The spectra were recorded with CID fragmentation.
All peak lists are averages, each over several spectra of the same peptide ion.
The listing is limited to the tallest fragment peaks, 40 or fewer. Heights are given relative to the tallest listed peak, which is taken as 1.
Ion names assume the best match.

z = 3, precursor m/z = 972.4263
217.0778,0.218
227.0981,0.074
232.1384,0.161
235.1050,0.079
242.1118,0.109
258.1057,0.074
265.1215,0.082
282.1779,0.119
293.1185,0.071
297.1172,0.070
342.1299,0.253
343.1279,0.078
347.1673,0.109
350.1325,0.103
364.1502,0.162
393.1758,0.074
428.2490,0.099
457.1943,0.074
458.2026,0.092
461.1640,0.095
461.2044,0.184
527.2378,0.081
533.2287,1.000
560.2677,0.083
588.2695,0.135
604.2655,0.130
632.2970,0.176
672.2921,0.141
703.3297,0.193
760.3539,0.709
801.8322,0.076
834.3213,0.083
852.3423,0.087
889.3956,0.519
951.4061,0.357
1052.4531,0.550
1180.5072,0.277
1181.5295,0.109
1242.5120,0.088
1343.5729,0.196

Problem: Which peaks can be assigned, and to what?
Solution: 217.08 is b2, 227.10 is int PE, 232.14 is y2, 235.11 is int AY, 258.11 is y5-H2O²⁺, 342.13 is int PED, 343.13 is int PED 13C, 347.17 is y3, 350.13 is int YEG, 364.15 is b3, 458.20 is y4-H2O, 461.20 is b4, 533.23 is y5, 588.27 is int PEDFV, 632.30 is y6, 672.29 is y12²⁺, 703.33 is y7, 760.35 is y8, 801.83 is y15²⁺, 834.32 is b7-H2O, 852.34 is b7, 889.40 is y9, 951.41 is b8, 1052.45 is y10, 1180.51 is y11, 1181.53 is y11 13C, 1242.51 is b11, 1343.57 is y12

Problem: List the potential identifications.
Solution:
- SEFPEDFVFGSATSAYQYEGAVGEDGR [99%]

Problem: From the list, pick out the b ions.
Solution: b2, b3, b4, b7, b8 and b11.

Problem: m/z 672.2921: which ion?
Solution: m/z 672.2921 is y12²⁺: the last 12 residues (YQYEGAVGEDGR), charge 2+.

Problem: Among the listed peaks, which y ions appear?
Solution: y2, y3, y5, y6, y7, y8, y9, y10, y11, y12 and y15.

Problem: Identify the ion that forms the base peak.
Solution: At m/z 533.2287 the ion is y5, which denotes the last 5 residues (GEDGR), charge 1+.